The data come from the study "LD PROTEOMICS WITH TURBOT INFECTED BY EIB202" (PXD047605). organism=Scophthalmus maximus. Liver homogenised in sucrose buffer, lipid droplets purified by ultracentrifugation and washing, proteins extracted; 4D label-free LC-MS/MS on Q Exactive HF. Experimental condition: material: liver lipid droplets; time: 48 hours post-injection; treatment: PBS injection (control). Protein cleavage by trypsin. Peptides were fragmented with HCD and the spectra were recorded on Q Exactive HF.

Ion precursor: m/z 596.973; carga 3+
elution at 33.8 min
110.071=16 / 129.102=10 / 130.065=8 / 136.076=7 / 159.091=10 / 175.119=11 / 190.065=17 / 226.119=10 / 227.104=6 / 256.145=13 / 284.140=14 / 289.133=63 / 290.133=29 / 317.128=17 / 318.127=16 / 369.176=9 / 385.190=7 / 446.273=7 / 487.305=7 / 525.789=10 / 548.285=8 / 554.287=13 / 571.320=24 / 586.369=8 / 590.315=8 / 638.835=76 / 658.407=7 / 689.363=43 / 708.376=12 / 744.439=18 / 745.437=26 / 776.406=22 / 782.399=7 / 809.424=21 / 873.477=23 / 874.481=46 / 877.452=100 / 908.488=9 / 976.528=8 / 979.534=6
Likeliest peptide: AGPWTPEAAVTHPEAVR
Confidence: 0.99
Alternatives: n/a
Formula: C80H121N23O24; Intensity explained: 38%; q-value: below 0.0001; Order not shown by the fragments: A1-P3, P13-V16
What each peak is:
immonium H: 110.071
immonium W: 159.091
y(1): 175.119
b(3): 226.119
PEAA internal: 369.176
PWT internal: 385.190
y(10)^2: 525.789
y(5)-NH3: 554.287
y(5): 571.320
y(11)^2: 590.315
y(12)^2: 638.835
y(13)^2: 689.363
y(6): 708.376
y(14)^2: 782.399
y(7): 809.424
y(8): 908.488
y(9): 979.534